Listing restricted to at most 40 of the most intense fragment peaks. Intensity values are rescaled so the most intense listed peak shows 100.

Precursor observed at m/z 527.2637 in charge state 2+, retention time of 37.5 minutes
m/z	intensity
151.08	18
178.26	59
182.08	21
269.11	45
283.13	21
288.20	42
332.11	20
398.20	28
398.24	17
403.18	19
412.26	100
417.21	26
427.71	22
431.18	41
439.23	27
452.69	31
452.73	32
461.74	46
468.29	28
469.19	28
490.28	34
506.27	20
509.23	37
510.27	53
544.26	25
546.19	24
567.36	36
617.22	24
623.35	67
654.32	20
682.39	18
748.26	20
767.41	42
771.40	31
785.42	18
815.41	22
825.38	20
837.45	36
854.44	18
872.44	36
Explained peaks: y1 +Y at 182.08 | y2 +T at 283.13 | y3 +R at 439.23 | y4 +A at 510.27 | y5 +I at 623.35 | y7 +DV at 837.45 | b3 +SED at 332.11 | b4 +V at 431.18 | b5 +I at 544.26 | b7 +AR at 771.40 | b8 +T at 872.44 | b8-H2O at 854.44 | a4 at 403.18
Ranked matches: {"SEDVIARTY": "99%"}
Elemental formula: C45H72N12O17
Monoisotopic mass: 1052.5138 Da
Intensity explained: 33%
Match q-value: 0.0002
Protein's organism: Homo sapiens
Neutral mass: 1052.513 Da
Residues the ladder does not order: S1-E2

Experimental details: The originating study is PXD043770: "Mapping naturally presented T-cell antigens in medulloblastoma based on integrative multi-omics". The biological source of the sample is Homo sapiens. Experimental condition: material: brain tumor tissue; clinical group: medulloblastoma; extract: HLA class I immunoprecipitation (W6/32). Prep note: protease digestion skipped. Instrument: Orbitrap Fusion Lumos; fragmentation: CID.